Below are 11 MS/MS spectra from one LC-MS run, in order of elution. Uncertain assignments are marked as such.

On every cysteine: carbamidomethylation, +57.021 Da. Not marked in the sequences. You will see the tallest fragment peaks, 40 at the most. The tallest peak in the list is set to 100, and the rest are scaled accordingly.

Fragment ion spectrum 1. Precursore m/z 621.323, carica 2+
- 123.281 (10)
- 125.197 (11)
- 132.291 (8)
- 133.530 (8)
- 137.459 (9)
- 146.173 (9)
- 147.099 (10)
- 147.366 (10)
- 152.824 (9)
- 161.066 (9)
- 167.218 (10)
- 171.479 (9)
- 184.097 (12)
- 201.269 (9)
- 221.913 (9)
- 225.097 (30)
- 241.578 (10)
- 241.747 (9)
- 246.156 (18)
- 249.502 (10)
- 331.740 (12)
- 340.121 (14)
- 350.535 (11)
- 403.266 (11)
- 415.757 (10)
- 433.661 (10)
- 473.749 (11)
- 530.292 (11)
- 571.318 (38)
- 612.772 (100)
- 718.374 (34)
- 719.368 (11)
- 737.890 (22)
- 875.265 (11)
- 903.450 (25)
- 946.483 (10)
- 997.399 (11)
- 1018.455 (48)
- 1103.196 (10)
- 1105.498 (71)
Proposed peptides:
* (-17.03)-QALK(+100.02)DEAQKK (90%)
Peak annotations: 403.266 y3; 718.374 y6; 946.483 y7; 473.749 y7++; 530.292 y8++

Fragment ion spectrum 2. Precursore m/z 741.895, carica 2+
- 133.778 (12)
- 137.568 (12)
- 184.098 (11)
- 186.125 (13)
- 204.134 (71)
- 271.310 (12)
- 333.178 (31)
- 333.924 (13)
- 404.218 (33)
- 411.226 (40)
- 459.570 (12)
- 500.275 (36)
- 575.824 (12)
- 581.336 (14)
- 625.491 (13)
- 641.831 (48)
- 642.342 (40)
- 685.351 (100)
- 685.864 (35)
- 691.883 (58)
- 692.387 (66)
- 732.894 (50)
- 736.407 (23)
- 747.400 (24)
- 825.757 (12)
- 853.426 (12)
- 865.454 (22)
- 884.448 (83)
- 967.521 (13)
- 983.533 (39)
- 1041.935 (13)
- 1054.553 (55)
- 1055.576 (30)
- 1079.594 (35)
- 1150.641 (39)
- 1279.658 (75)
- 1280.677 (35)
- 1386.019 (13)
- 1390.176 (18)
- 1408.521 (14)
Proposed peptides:
* ISK(+100.02)AVHETIAEGK (99%)
Peak annotations: 204.134 y2; 333.178 y3; 404.218 y4; 747.400 y7; 884.448 y8; 983.533 y9; 1054.553 y10; 641.831 y11++; 685.351 y12++; 500.275 b4; 736.407 b6; 865.454 b7; 1079.594 b9; 1279.658 b11; 186.125 y2-H2O; 411.226 b3-H2O; 581.336 b5-H2O; 732.894 precursor-H2O++

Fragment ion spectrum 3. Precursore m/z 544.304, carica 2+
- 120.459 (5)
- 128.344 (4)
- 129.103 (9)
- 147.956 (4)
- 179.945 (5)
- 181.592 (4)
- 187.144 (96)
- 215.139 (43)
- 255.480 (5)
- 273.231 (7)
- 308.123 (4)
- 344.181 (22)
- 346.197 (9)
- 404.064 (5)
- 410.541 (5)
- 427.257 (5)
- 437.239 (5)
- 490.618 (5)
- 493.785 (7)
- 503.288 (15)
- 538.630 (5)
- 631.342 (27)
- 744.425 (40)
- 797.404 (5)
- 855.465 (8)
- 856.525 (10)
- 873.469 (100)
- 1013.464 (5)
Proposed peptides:
* TLEIQK(+100.02)QK (85%)
* TLEIQKQK(+100.02) (15%)
Positional isomers that this scan does not fully resolve.
Peak annotations, assuming the first: 503.288 y3; 631.342 y4; 744.425 y5; 873.469 y6; 437.239 y6++; 493.785 y7++; 215.139 b2; 344.181 b3; 129.103 y1-H2O; 855.465 y6-H2O; 187.144 a2

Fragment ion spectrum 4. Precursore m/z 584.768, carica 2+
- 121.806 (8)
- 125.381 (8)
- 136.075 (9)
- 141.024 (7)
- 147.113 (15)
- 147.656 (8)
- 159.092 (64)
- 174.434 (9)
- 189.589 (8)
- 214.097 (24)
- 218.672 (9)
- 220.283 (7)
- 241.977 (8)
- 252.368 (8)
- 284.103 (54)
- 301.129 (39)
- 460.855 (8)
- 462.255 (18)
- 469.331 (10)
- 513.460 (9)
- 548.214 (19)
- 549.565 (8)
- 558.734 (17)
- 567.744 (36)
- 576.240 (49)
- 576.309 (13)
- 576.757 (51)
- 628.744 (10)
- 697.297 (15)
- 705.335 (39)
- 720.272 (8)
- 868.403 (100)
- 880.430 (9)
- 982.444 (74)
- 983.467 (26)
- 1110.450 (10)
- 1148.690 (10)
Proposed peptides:
* WNYENSK(+100.02)K (90%)
* WNYENSKK(+100.02) (5%)
Positional isomers that this scan does not fully resolve.
Peak annotations, assuming the first: 147.113 y1; 462.255 y3; 705.335 y5; 868.403 y6; 982.444 y7; 301.129 b2; 284.103 b2-NH3; 136.075 immonium Y; 159.092 immonium W

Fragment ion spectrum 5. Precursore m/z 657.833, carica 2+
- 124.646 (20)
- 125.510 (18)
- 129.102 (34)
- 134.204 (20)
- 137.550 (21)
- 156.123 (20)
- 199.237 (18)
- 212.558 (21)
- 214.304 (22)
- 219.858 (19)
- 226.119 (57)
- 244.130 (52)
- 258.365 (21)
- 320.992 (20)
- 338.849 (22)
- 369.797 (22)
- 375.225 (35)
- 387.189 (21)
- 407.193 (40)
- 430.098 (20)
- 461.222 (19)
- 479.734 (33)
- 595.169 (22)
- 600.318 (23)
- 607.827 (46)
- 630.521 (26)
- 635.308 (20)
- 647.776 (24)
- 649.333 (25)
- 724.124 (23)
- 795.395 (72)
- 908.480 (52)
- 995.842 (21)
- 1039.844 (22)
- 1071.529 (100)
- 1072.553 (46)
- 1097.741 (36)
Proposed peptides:
* DKYIQEYK(+100.02)K (70%)
* DKYIQEYKK(+100.02) (25%)
Positional isomers that this scan does not fully resolve.
Peak annotations, assuming the first: 375.225 y2; 795.395 y5; 908.480 y6; 1071.529 y7; 600.318 y8++; 244.130 b2; 407.193 b3; 129.102 y1-H2O; 226.119 b2-H2O

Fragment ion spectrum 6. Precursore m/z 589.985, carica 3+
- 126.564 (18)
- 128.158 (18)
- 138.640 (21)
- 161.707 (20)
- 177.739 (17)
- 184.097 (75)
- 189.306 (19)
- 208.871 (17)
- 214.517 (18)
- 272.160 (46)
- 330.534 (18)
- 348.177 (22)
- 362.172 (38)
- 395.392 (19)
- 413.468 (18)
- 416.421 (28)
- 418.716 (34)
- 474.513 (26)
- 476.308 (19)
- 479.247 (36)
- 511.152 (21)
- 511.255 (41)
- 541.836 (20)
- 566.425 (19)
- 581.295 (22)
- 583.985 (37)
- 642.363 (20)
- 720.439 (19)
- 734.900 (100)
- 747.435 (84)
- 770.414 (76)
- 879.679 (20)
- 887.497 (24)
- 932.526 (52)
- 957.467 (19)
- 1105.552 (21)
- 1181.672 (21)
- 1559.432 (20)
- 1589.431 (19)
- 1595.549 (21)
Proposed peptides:
* K(+100.02)AGQTHLGQPVFASVK (90%)
Peak annotations: 747.435 y7; 932.526 y9; 642.363 y12++; 734.900 y14++; 770.414 y15++; 362.172 b6++; 418.716 b7++; 511.255 b9++; 272.160 a2; 583.985 precursor-H2O+++

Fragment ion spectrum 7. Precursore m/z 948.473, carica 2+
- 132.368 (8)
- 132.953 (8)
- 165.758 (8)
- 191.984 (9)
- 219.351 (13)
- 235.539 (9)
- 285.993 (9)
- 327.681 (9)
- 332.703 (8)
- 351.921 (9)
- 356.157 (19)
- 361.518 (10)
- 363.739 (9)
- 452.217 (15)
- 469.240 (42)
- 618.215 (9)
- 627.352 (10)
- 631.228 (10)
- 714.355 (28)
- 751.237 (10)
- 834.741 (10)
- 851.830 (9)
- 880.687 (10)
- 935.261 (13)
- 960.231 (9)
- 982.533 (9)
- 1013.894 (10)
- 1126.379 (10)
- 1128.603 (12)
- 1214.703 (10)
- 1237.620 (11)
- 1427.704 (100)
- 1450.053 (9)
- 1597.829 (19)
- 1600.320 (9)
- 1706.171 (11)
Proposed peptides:
* NPSGLPDSPLNDNSK(+100.02)IK (70%)
* NPSGLPDSPLNDNSKIK(+100.02) (20%)
Positional isomers that this scan does not fully resolve.
Peak annotations, assuming the first: 1128.603 y9; 1427.704 y12; 714.355 y12++; 1597.829 y14; 356.157 b4; 469.240 b5; 452.217 b5-NH3

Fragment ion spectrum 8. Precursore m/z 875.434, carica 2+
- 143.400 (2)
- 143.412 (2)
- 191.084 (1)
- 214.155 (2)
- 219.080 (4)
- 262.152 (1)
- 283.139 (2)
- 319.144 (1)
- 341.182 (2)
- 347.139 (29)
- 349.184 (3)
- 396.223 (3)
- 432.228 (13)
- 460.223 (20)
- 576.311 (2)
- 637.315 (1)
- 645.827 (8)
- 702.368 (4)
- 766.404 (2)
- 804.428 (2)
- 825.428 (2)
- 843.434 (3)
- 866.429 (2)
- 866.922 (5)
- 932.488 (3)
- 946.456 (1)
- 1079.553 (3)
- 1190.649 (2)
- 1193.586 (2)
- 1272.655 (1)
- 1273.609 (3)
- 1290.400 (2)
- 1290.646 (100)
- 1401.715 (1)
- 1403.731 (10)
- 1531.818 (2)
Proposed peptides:
* M(+15.99)AQIPNFQK(+100.02)NLSSR (99%)
Peak annotations: 262.152 y2; 349.184 y3; 576.311 y5; 804.428 y6; 932.488 y7; 1079.553 y8; 1193.586 y9; 1290.646 y10; 645.827 y10++; 1403.731 y11; 702.368 y11++; 766.404 y12++; 219.080 b2; 347.139 b3; 460.223 b4; 946.456 b8; 1273.609 y10-NH3; 637.315 y10-NH3++; 283.139 b3-CH4SO; 396.223 b4-CH4SO; 191.084 a2; 319.144 a3; 432.228 a4; 843.434 precursor-CH4SO++; 866.429 precursor-H2O++; 866.922 precursor-NH3++

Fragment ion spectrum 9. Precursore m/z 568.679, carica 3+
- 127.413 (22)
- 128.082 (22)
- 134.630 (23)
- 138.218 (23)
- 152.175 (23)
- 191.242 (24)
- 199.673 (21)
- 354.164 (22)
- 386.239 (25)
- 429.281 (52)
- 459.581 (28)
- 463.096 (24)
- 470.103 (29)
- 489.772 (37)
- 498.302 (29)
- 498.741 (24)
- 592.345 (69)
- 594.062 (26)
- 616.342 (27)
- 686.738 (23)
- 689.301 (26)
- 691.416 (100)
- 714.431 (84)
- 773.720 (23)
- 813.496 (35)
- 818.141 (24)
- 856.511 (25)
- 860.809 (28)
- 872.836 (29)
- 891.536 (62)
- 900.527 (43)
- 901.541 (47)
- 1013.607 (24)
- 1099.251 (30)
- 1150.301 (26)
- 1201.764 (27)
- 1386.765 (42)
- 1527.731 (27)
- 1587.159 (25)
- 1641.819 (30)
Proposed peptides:
* SLRPLFVSIVYPGKK (90%)
Peak annotations: 429.281 y4; 592.345 y5; 691.416 y6; 891.536 y8; 714.431 b6; 813.496 b7; 900.527 b8; 1013.607 b9; 498.302 b9-H2O++

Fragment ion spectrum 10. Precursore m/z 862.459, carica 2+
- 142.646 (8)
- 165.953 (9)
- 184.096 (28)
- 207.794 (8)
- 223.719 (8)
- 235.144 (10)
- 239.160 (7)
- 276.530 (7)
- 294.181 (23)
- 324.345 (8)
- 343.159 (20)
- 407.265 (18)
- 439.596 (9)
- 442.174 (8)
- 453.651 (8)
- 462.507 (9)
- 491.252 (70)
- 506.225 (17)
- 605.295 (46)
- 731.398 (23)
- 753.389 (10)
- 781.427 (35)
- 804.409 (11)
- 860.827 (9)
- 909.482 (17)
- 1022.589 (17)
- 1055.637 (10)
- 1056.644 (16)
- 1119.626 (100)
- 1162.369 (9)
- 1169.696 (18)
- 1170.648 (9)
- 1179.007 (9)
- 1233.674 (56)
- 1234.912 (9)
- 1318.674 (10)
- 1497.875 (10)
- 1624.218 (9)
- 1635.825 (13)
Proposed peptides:
* VYK(+100.02)NPIQGM(+15.99)AVIFK (99%)
Peak annotations: 294.181 y2; 407.265 y3; 781.427 y7; 909.482 y8; 1022.589 y9; 1119.626 y10; 1233.674 y11; 731.398 y12++; 491.252 b3; 605.295 b4; 804.409 y13-NH3++; 235.144 a2; 343.159 int(K(+100.02)N); 506.225 int(YK(+100.02)N)

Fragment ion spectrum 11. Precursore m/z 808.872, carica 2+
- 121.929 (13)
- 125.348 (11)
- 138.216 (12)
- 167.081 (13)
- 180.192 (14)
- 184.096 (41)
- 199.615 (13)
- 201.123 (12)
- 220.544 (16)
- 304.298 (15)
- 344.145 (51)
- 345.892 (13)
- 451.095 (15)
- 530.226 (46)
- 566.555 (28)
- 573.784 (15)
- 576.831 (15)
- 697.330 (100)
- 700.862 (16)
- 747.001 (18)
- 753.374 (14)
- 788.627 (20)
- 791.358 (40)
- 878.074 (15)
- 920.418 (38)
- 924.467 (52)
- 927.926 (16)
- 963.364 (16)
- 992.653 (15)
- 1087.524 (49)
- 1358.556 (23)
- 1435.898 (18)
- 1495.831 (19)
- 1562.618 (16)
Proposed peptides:
* K(+100.02)DWYNLPFYDR (90%)
Peak annotations: 697.330 y5; 924.467 y7; 1087.524 y8; 344.145 b2; 530.226 b3; 920.418 b6; 201.123 a1

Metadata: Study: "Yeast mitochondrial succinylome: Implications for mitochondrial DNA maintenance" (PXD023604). Taxonomy: Saccharomyces cerevisiae. The study maps lysine succinylation of proteins in purified mitochondria of Saccharomyces cerevisiae. Mitoplasts from wild type and an LSC1 deletion strain (succinyl-CoA ligase subunit) were analysed in biological triplicates, with anti-succinyllysine enrichment and a protein background aliquot. Peptides were generated by digestion with trypsin. Instrument = LTQ Orbitrap Elite; fragmentation = HCD.